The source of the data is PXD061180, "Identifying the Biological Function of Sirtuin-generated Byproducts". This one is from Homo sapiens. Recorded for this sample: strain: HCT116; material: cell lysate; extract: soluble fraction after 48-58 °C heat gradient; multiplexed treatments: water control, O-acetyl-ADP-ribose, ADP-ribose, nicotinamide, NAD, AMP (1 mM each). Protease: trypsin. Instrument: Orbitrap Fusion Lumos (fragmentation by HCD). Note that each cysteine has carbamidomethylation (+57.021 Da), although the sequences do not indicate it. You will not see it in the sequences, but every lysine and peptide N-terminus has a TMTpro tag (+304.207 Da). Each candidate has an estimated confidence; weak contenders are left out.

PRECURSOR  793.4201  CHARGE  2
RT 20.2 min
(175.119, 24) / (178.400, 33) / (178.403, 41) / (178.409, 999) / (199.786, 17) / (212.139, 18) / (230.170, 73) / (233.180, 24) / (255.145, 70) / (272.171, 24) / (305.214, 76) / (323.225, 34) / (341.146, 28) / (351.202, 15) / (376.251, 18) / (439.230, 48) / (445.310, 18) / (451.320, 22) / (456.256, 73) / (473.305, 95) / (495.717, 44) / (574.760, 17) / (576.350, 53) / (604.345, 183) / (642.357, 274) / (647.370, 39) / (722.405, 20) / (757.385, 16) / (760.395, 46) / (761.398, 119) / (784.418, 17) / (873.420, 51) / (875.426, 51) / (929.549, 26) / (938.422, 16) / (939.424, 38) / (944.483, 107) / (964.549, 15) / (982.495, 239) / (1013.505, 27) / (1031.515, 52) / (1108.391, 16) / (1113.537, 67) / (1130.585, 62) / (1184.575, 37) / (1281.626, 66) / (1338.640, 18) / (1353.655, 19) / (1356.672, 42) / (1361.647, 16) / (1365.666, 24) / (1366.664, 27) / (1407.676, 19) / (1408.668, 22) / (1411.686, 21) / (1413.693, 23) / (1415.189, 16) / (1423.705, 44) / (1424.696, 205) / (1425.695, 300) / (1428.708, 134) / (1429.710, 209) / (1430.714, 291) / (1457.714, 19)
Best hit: PAMPQDSVPSPR, firm
Precursor error: +0.1 ppm | Share of listed intensity explained: 32% | Bond coverage: 9 of 11 | From protein: ATP-citrate synthase (ACLY, P53396) | Taxon: Homo sapiens
Interpreted peaks: y1 at 175.119, y2-NH3 at 255.145, y2 at 272.171, whole tag at 305.214, PQD internal at 341.146, y4-NH3 at 439.230, a2 at 445.310, y4 at 456.256, b2 at 473.305, a3 at 576.350, b3 at 604.345, y6 at 642.357, y7 at 757.385, precursor-H2O^2+ at 784.418, b6 at 944.483, y9 at 982.495, b7-H2O at 1013.505, b7 at 1031.515, y10 at 1113.537, b8 at 1130.585, y11 at 1184.575